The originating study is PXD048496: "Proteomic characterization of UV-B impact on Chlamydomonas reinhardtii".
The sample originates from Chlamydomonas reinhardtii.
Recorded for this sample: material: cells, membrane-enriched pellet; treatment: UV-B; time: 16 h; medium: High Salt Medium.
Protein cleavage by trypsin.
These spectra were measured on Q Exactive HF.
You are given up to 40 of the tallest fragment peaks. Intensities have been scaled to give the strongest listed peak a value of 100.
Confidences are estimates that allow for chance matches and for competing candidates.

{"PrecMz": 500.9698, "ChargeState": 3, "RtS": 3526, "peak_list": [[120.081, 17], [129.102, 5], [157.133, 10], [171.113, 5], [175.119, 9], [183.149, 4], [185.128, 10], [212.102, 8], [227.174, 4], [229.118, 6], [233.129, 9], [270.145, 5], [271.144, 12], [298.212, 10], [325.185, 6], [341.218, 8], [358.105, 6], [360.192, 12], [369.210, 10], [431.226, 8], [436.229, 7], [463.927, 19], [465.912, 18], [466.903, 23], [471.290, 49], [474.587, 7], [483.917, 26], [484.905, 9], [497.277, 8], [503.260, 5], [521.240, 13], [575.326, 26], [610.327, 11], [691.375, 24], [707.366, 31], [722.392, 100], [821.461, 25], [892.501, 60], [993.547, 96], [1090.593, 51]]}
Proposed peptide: ALLLPTAVFSANKR (confidence 99%)
Chemical formula: C69H117N19O18; Calculated mass: 1499.8824 Da; Precursor mass error: +3.4 ppm; Explained intensity: 58%; Bond coverage: 9 of 13; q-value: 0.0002; Source protein: Protein arginine N-methyltransferase (CHLRE_03g176550v5, A0A2K3DXG2); Protein positions: 230-243; Observed mass: 1499.888 Da; Order not shown by the fragments: A1-L2, S10-K13
Marked peaks: 722.39 = y6, 993.55 = y9, 892.50 = y8, 1090.59 = y10, 575.33 = y5, 821.46 = y7, 120.08 = imm. F, 157.13 = a2, 298.21 = b3, 369.21 = internal-PTAV, 185.13 = b2, 175.12 = y1, 497.28 = y9(2+), 270.15 = internal-PTA, 171.11 = internal-AV, 227.17 = internal-LL